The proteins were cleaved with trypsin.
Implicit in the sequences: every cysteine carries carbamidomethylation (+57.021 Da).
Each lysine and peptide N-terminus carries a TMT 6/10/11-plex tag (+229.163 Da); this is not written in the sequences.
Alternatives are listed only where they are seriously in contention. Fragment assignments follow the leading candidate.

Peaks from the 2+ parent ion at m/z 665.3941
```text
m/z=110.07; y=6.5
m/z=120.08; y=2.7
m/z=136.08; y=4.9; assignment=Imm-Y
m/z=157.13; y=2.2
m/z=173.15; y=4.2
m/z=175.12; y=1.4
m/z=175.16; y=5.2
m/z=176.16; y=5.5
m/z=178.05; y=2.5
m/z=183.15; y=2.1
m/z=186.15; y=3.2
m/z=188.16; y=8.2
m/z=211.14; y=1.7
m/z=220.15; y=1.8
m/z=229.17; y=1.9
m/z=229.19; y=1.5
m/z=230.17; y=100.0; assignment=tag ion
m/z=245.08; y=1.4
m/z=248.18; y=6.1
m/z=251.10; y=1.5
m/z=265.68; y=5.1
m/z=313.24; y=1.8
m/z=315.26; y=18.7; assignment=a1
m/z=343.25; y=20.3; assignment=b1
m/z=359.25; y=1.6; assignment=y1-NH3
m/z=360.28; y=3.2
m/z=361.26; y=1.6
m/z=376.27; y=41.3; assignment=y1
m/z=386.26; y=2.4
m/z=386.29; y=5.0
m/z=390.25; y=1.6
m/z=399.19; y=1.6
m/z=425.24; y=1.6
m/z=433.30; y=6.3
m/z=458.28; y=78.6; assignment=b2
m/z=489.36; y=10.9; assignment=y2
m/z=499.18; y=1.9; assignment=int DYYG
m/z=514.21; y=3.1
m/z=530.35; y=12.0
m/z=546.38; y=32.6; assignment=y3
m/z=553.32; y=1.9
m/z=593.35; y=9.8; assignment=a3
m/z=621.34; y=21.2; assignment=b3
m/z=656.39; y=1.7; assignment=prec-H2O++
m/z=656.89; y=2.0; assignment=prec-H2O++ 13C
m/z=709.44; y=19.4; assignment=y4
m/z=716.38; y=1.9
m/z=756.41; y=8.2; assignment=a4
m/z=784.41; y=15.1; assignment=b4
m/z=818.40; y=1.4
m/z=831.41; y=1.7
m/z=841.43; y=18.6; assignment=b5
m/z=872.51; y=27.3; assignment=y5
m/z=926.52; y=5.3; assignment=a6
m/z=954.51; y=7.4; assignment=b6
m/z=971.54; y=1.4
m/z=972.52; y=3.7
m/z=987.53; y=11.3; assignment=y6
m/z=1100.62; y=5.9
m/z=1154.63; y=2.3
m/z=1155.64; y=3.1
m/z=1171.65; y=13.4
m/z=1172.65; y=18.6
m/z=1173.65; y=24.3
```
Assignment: LDYYGLK (prob. 0.99)
Modified residues: only the fixed ones | Elemental formula: C58[13C]8H102N10[15N]2O16 | Theoretical neutral mass: 1328.7746 Da | Matched intensity: 71% | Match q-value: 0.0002 | Observed mass: 1328.774 Da | Residues the ladder does not order: none